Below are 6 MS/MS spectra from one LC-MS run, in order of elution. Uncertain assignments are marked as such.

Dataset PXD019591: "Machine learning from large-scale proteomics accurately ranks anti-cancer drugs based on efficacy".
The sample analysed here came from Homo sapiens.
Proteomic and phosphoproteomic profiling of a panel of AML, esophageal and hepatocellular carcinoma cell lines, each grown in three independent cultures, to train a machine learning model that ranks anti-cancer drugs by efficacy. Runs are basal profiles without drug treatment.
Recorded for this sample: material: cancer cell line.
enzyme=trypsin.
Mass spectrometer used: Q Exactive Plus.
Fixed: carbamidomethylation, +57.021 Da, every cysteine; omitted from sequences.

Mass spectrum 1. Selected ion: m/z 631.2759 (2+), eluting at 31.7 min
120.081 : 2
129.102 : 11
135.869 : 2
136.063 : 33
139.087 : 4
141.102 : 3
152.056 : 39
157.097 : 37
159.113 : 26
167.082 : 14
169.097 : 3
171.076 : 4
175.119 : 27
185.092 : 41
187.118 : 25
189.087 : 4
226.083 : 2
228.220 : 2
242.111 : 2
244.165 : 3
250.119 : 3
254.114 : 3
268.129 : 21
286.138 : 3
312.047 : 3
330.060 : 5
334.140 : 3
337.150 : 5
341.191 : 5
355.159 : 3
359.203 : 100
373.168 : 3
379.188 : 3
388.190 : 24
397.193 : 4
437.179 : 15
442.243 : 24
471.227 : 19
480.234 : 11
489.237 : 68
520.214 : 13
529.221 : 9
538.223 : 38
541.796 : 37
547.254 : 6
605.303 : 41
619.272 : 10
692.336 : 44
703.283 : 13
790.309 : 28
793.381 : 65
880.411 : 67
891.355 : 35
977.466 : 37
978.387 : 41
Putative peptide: VSPSTSYT[Phospho]PSR
P(correct): 95%
Mods: phosphorylation on T8; Bonds covered: 7 of 10; Order not shown by the fragments: V1-S2, Y7-T8, P9-S10
Peak annotations: 359.203 -> y3 | 489.237 -> y9-98^2 | 880.411 -> y8-98 | 793.381 -> y7-98 | 692.336 -> y6-98 | 185.092 -> internal SP | 605.303 -> y5-98 | 978.387 -> y8 | 538.223 -> y9^2 | 157.097 -> internal SP-28 | 977.466 -> y9-98 | 891.355 -> y7 | 790.309 -> y6 | 175.119 -> y1 | 159.113 -> a2 | 442.243 -> y4-98 | 268.129 -> internal PST-18 | 437.179 -> y7-18^2 | 167.082 -> internal SP-18 | 703.283 -> y5 | 529.221 -> y9-18^2 | 341.191 -> y3-18 | 189.087 -> internal ST | 397.193 -> y7-98^2 | 171.076 -> internal ST-18 | 373.168 -> internal SPST | 169.097 -> b2-18 | 286.138 -> internal PST

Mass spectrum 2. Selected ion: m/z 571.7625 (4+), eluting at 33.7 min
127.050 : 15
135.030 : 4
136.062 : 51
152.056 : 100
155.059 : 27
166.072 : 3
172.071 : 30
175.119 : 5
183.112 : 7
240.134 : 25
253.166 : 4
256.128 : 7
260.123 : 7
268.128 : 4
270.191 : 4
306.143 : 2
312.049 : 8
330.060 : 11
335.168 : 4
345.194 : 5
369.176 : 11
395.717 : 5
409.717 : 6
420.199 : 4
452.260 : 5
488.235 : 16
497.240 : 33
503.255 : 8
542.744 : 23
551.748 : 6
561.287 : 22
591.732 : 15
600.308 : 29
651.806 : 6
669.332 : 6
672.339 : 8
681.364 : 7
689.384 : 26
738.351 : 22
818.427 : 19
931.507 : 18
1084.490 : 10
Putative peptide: GNLELRPGGAHPGTCS[Phospho]PSRPGS
P(correct): 90%
Mods: phosphorylation on S16; Bonds covered: 5 of 21; Order not shown by the fragments: G1-N2, L3-H11, P12-S16, S18-R19, P20-S22
Peak annotations: 172.071 -> b2 | 600.308 -> y6 | 542.744 -> y11-98^2 | 591.732 -> y11^2 | 1084.490 -> y11-98 | 503.255 -> y5 | 260.123 -> y3 | 256.128 -> internal PGT | 669.332 -> y7-98 | 335.168 -> y7-98^2 | 420.199 -> internal PGGAH | 268.128 -> b3-17

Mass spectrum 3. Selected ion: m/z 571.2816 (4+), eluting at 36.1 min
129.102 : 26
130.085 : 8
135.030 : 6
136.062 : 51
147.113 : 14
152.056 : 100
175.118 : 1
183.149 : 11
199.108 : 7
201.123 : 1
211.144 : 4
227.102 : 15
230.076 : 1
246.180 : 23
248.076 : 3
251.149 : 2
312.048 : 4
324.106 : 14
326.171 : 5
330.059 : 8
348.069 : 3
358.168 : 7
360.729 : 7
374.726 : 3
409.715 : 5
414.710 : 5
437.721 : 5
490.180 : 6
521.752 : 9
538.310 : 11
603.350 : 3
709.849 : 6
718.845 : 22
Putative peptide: RS[Phospho]PSKPLPEVTDEYKNDVK
P(correct): 85%
Other candidates: none of these, 15%
Mods: phosphorylation on S2; Bonds covered: 5 of 18; Order not shown by the fragments: R1-S2, P3-L7, P8-Y14, K15-D17
Peak annotations: 129.102 -> y1-18 | 246.180 -> y2 | 718.845 -> y12^2 | 324.106 -> b2 | 147.113 -> y1 | 538.310 -> b5-98 | 130.085 -> y1-17 | 358.168 -> b6-18^2 | 490.180 -> b4-18 | 414.710 -> b7-18^2 | 326.171 -> internal PEV | 374.726 -> b7-98^2 | 603.350 -> y5

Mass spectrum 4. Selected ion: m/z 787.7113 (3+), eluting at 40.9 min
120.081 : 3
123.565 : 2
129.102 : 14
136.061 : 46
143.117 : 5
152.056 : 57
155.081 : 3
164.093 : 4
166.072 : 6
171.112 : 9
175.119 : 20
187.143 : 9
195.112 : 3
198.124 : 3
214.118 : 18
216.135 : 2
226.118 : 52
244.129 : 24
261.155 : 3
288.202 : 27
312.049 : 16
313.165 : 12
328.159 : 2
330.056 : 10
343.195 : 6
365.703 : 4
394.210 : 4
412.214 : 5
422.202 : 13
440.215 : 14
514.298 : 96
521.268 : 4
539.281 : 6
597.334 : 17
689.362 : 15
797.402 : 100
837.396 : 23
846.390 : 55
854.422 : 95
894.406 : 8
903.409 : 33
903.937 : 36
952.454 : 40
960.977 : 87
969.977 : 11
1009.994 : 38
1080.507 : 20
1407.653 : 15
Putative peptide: GSVVNVNPTNTRPQSDT[Phospho]PEIR
P(correct): 85%
Other candidates: none of these, 15%
Mods: phosphorylation on T17; Bonds covered: 7 of 20; Order not shown by the fragments: G1-V3, N5-V6, P8-T17, P18-E19
Peak annotations: 797.402 -> y14-98^2 | 514.298 -> y4 | 854.422 -> y15-98^2 | 960.977 -> y17-98^2 | 846.390 -> y14^2 | 226.118 -> b3-18 | 903.409 -> y15^2 | 288.202 -> y2 | 244.129 -> b3 | 175.119 -> y1 | 214.118 -> internal VN | 597.334 -> y5-98 | 440.215 -> b5-17 | 894.406 -> y15-18^2 | 343.195 -> b4 | 539.281 -> b6-17 | 328.159 -> internal NVN | 216.135 -> a3

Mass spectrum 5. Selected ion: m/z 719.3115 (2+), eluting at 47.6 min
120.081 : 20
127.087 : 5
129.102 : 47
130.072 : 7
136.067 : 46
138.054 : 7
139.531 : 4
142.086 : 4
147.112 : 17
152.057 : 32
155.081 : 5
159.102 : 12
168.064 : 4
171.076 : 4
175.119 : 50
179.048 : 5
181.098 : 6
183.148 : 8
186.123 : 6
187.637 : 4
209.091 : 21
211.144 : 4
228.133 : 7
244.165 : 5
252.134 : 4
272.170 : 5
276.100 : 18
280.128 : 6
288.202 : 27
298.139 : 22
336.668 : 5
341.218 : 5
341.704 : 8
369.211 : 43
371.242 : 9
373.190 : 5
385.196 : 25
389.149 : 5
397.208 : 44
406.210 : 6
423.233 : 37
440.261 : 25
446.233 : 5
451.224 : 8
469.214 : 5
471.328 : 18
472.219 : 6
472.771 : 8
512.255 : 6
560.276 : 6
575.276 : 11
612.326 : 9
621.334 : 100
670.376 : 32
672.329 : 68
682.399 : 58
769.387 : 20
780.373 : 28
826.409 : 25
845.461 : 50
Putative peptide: [Gln->pyro-Glu]-QSVVYGGKS[Phospho]T[Phospho]IR
P(correct): 90%
Other candidates: [Gln->pyro-Glu]-QSVVY[Phospho]GGKST[Phospho]IR, 5%
Mods: cyclisation to pyroglutamate on the N-terminus, phosphorylation on S9 and phosphorylation on T10; Bonds covered: 6 of 11; Order not shown by the fragments: Q1-V3, G6-S9
Peak annotations, taking the likeliest candidate: 175.119 -> y1 | 397.208 -> b4 | 369.211 -> a4 | 780.373 -> y7-98 | 288.202 -> y2 | 298.139 -> b3 | 371.242 -> y3-98 | 560.276 -> b5 | 472.219 -> y8-98^2 | 280.128 -> b3-18 | 469.214 -> y3 | 171.076 -> a2

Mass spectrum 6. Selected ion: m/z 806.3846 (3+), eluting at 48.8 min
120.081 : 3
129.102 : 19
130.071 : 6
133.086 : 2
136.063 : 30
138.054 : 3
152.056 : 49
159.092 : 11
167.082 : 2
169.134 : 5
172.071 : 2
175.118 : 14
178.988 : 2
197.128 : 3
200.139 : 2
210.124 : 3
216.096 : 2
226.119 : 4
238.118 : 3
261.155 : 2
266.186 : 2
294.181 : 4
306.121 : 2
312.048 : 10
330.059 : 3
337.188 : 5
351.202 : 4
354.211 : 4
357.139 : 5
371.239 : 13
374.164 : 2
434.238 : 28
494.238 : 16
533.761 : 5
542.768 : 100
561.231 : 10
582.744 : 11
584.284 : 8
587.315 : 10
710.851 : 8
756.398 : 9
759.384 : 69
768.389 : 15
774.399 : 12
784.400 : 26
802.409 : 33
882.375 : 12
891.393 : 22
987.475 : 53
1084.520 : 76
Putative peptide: KISSEAWPPVGT[Phospho]PPSSESEPVR
P(correct): 75%
Other candidates: KIS[Phospho]SEAWPPVGTPPSSESEPVR, 5%; KISS[Phospho]EAWPPVGTPPSSESEPVR, 5%
Peak annotations, taking the likeliest candidate: 542.768 -> y10^2 | 1084.520 -> y10 | 759.384 -> y15-98^2 | 987.475 -> y9 | 802.409 -> b7 | 784.400 -> b7-18 | 494.238 -> y9^2 | 175.118 -> y1 | 371.239 -> y3 | 159.092 -> immonium W | 587.315 -> y5 | 710.851 -> y14-98^2 | 584.284 -> y11-98^2 | 169.134 -> internal PV-28 | 533.761 -> y10-18^2 | 354.211 -> y3-17 | 351.202 -> internal PPVG | 294.181 -> internal PPV | 197.128 -> internal PV